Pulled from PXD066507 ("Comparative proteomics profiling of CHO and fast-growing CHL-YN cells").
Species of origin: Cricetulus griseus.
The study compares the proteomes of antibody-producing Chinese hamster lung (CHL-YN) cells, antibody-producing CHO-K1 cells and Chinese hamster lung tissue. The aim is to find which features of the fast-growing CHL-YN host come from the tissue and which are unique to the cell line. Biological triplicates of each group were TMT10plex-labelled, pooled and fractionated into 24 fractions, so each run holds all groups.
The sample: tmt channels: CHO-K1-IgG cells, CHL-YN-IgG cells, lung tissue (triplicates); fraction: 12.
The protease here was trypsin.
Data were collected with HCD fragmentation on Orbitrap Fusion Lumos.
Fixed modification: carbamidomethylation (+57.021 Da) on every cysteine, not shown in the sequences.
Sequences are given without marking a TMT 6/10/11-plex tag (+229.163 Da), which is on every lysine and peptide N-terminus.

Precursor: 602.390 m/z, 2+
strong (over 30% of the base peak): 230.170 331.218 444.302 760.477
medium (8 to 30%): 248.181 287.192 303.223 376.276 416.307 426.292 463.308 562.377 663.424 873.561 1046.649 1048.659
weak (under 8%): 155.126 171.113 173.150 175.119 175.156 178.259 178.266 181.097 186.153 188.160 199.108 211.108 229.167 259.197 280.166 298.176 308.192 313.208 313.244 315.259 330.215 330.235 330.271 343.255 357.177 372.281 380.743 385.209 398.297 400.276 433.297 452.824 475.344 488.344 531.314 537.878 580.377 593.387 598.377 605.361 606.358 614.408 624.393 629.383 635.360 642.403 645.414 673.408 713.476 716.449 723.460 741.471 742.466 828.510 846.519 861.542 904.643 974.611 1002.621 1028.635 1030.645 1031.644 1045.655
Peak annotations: 376.276 (y1); 463.308 (y2); 562.377 (y3); 663.424 (y4); 760.477 (y5); 380.743 (y5^2); 873.561 (y6); 331.218 (b1); 444.302 (b2); 642.403 (b4); 741.471 (b5); 828.510 (b6); 645.414 (y4-H2O); 742.466 (y5-H2O); 426.292 (b2-H2O); 624.393 (b4-H2O); 723.460 (b5-H2O); 303.223 (a1); 416.307 (a2); 614.408 (a4); 713.476 (a5); 593.387 (parent-H2O^2); 171.113 (internal PT-CO); 181.097 (internal PT-H2O); 199.108 (internal PT); 280.166 (internal PTV-H2O); 298.176 (internal PTV); 385.209 (internal PTVS); 230.170 (tag ion)
Putative peptide: TIPTVSK, near certain
Monoisotopic mass: 1202.7640 Da
Explained intensity: 72%
Bond coverage: 6 of 6